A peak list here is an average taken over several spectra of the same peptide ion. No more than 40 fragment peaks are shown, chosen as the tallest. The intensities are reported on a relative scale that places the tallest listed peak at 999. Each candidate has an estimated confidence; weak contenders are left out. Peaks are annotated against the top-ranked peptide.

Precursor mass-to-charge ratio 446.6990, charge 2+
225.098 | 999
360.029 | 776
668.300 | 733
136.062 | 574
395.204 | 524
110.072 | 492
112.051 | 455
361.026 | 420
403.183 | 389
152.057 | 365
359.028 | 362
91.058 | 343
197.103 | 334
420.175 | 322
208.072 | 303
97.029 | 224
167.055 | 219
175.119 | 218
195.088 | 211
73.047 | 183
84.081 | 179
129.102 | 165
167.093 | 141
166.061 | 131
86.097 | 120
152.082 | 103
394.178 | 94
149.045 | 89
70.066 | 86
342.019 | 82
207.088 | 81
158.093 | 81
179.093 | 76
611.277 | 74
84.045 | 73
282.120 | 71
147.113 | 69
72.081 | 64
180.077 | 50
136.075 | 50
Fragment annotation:
- y1 +R, 175.119
- y3 +YG, 395.204
- y5 +TD, 611.277
- y6 +G, 668.300
- y7 2+ +H, 403.183
- b2 +SH, 225.098
- b3 +G, 282.120
- y1-NH3, 158.093
- y7-H2O 2+, 394.178
- b2-H2O, 207.088
- a2, 197.103
- int(HG-CO), 167.093
- int(HG), 195.088
- imm. H, 110.072
- imm. Y, 136.075
Potential peptides:
#1 SHGTDYGR, firm
Share of listed intensity explained: 44%

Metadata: The sample was sourced from Escherichia coli. Peptides were fragmented with HCD.